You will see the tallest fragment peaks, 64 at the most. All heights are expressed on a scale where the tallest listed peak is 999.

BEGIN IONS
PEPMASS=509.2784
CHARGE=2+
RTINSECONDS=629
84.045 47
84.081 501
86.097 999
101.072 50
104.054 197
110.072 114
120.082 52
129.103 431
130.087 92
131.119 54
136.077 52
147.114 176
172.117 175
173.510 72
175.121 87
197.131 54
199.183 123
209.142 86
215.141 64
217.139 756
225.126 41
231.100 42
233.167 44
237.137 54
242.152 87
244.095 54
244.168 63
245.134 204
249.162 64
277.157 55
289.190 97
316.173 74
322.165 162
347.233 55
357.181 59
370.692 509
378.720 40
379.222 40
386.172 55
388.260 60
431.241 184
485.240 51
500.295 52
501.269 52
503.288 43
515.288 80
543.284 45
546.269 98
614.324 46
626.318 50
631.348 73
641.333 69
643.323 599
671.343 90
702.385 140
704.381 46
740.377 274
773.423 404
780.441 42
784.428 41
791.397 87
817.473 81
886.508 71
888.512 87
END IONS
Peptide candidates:
1. MLAAQDVAAK	very high, 99%
Mods: none; Formula: C43H76N12O14S; Monoisotopic mass: 1016.5325 Da; Error: +9.6 ppm; Bond coverage: 8 of 9; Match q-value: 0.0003; Neutral mass: 1016.542 Da
Annotated peaks: [(86.097, "immonium L/I"), (217.139, "a_2+"), (84.081, "immonium K-NH3"), (129.103, "y_1-H2O+"), (773.423, "y_8+"), (245.134, "b_2+"), (104.054, "immonium M"), (147.114, "y_1+"), (702.385, "y_7+"), (289.190, "y_3+"), (130.087, "y_1-NH3+"), (242.152, "int(VAA)"), (316.173, "b_3+"), (631.348, "y_6+"), (886.508, "y_9+"), (388.260, "y_4+"), (357.181, "int(DVAA)"), (386.172, "int(AAQD)"), (101.072, "immonium Q"), (84.045, "immonium Q-NH3"), (614.324, "y_6-NH3+"), (503.288, "y_5+")]

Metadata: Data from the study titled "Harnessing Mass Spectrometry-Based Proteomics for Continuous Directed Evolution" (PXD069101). In terms of species, the sample is from Saccharomyces cerevisiae. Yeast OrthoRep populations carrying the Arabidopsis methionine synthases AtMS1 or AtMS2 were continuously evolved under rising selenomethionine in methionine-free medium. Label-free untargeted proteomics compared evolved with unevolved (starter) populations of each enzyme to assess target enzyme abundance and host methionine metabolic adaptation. Conditions of this sample: method: nano C18 LC, Orbitrap Fusion DDA, label-free. Proteins were cut into peptides with trypsin. The peptide ions were fragmented by HCD.